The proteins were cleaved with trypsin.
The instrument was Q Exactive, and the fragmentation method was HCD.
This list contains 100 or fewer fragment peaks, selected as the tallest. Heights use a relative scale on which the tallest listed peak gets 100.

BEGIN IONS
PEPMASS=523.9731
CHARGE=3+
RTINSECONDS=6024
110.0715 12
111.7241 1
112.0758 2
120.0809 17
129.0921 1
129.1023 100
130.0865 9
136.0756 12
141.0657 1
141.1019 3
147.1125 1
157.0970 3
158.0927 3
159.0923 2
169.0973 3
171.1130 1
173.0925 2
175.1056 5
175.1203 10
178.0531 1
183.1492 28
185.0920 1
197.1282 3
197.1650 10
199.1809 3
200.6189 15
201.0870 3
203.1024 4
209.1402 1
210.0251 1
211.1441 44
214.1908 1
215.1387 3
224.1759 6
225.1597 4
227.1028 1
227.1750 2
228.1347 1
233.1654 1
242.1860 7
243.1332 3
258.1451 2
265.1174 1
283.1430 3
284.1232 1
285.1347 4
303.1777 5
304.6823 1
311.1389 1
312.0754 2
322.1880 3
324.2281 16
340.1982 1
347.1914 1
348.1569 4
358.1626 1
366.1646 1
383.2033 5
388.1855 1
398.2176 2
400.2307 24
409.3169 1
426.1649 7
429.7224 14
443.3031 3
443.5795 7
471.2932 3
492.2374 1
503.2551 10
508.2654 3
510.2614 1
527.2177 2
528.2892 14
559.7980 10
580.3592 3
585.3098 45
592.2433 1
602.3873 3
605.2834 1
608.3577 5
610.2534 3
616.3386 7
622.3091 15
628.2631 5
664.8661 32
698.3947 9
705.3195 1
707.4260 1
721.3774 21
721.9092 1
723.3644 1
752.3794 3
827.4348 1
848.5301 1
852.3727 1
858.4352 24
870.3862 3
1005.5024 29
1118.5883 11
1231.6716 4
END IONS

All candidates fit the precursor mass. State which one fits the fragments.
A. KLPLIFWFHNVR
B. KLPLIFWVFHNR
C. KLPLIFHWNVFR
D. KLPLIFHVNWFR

Option D, KLPLIFHVNWFR. Totals of matched b and y ions: 12 for A, 12 for B, 14 for C and 16 for D.

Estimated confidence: 0.99
Peak annotations:
ion	m/z
y1	175.1203
y2	322.1880
y3	508.2654
y4	622.3091
y5	721.3774
y6	858.4352
y6++	429.7224
y7	1005.5024
y7++	503.2551
y8	1118.5883
y8++	559.7980
y9	1231.6716
y9++	616.3386
y10++	664.8661
y10+++	443.5795
b2	242.1860
b11++	698.3947
y1-NH3	158.0927
y4-NH3	605.2834
b2-H2O	224.1759
b2-NH3	225.1597
a2	214.1908
int LPL	324.2281
int IFH	398.2176
int PLIF	471.2932
int PLIFH	608.3577
int PLIFHV	707.4260
imm H	110.0715
imm F	120.0809
imm W	159.0923